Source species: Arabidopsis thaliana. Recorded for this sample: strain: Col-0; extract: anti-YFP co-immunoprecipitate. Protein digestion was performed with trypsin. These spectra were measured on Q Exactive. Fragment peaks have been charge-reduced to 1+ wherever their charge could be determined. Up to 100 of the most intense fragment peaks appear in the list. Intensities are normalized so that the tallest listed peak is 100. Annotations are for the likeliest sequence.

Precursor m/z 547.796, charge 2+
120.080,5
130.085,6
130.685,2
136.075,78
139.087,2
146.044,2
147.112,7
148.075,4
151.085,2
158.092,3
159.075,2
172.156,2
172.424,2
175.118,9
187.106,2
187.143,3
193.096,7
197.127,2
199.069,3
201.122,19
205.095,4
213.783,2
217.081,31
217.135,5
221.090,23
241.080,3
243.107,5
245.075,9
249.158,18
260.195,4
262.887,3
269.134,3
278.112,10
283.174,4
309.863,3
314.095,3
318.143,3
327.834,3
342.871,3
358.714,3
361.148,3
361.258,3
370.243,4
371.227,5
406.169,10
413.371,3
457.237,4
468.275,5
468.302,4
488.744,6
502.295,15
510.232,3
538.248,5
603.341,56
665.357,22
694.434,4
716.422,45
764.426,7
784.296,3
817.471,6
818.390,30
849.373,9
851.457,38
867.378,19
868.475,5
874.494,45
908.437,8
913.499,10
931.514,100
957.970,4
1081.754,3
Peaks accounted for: 130.09 y1-NH3, 136.08 imm. Y, 147.11 y1, 159.08 internal GT, 193.10 a2, 221.09 b2, 243.11 internal NQ, 260.20 y2, 278.11 b3, 358.71 y6^2+, 361.15 b4-H2O, 370.24 y3-H2O, 371.23 y3-NH3, 457.24 internal ITNQ, 502.30 y4, 603.34 y5, 716.42 y6, 817.47 y7, 874.49 y8, 913.50 y9-H2O, 931.51 y9
Interpretation: YGGTITNQIK
Est. probability: 0.99
Modifications: none | Intensity explained: 55% | Cleavages seen: 8 of 9 | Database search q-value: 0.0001 | Order not fixed by the main ion series: N7-Q8